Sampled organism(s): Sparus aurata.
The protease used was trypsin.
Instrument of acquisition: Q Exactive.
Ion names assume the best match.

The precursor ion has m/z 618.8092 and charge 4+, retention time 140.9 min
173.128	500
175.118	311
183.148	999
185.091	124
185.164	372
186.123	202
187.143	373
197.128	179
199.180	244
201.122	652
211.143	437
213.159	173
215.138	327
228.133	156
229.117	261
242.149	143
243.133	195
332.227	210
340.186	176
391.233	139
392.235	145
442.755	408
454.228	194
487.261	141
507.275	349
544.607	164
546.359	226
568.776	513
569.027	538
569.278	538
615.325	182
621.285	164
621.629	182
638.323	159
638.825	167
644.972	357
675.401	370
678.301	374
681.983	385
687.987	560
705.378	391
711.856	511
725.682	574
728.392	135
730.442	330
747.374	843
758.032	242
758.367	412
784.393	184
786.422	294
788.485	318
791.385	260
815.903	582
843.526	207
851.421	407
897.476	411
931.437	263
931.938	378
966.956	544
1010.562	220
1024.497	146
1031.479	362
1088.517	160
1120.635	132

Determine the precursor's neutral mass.
2471.208 Da, i.e. (m/z − 1.00728) × 4.

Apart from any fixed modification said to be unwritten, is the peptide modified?
Yes - carbamidomethylation on C7.

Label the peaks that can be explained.
a2 (173.128); y1 (175.118); b2 (201.122); internal PLE (340.186); y7^2 (442.755); y4 (487.261); y8^2 (507.275); y19^4 (568.776); y19^4 iso1 (569.027); y19^4 iso2 (569.278); y10^2 (638.323); y10^2 iso1 (638.825); y16^3 (644.972); y17^3 (687.987); y11^2 (711.856); y18^3 (725.682); y12^2 (747.374); y19^3 (758.032); y19^3 iso1 (758.367); y13^2 (815.903); y14^2 (851.421); y15^2 (931.437); y15^2 iso1 (931.938); y16^2 (966.956); y17^2 (1031.479)

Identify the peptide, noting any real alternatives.
LSPLEAC(+57.02)AHAFFDELRQPNTR
Confidence in the match: high